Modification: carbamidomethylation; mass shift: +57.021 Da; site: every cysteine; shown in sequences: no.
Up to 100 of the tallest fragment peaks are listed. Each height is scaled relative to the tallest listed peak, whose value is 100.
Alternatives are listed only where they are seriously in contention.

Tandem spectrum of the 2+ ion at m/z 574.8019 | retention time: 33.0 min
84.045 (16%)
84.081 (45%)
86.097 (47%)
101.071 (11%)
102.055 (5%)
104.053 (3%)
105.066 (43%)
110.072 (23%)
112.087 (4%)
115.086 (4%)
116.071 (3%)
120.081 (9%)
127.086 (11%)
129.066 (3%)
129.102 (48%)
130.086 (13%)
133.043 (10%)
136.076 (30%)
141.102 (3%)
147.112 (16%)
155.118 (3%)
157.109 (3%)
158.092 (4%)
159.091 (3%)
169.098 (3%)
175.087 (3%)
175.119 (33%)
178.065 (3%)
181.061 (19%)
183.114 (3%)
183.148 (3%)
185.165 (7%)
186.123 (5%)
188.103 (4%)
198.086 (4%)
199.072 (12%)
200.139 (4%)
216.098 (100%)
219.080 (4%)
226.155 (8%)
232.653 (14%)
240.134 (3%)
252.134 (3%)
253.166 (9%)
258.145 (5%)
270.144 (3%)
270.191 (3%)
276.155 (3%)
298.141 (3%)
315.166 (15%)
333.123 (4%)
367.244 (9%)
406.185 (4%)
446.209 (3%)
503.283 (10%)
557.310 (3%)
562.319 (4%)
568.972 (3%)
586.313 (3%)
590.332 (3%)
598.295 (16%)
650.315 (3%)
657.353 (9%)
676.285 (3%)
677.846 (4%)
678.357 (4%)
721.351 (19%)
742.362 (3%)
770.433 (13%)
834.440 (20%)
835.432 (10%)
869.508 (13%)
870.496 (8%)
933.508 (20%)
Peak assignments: 147.112 [y1], 276.155 [y2], 503.283 [y4], 650.315 [y5], 721.351 [y6], 834.440 [y7], 933.508 [y8], 216.098 [b2], 315.166 [b3], 129.102 [y1-H2O], 130.086 [y1-NH3], 258.145 [y2-H2O], 657.353 [y6-CH4SO], 869.508 [y8-CH4SO], 198.086 [b2-H2O], 199.072 [b2-NH3], 298.141 [b3-NH3], 742.362 [b7-H2O], 188.103 [a2], 333.123 [internal AM(+15.99)N], 446.209 [internal LAM(+15.99)N], 84.045 [imm E-H2O], 84.081 [imm K-NH3], 86.097 [imm L/I], 101.071 [imm Q], 102.055 [imm E], 104.053 [imm M]
Top candidate: SQVLAM(+15.99)NIEK
ID confidence: almost certain
Other possibilities: nothing close
Formula: C48H85N13O17S
Monoisotopic mass: 1147.5907 Da
Precursor error: -1.3 ppm
Protein: Eukaryotic translation initiation factor 3 subunit E (DPMN_177098, A0A9D4EAE0)
Order not fixed by the main ion series: S1-Q2, N7-I8

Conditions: Species of origin: Dreissena polymorpha. The proteins had been digested by trypsin. These spectra were measured on Q Exactive.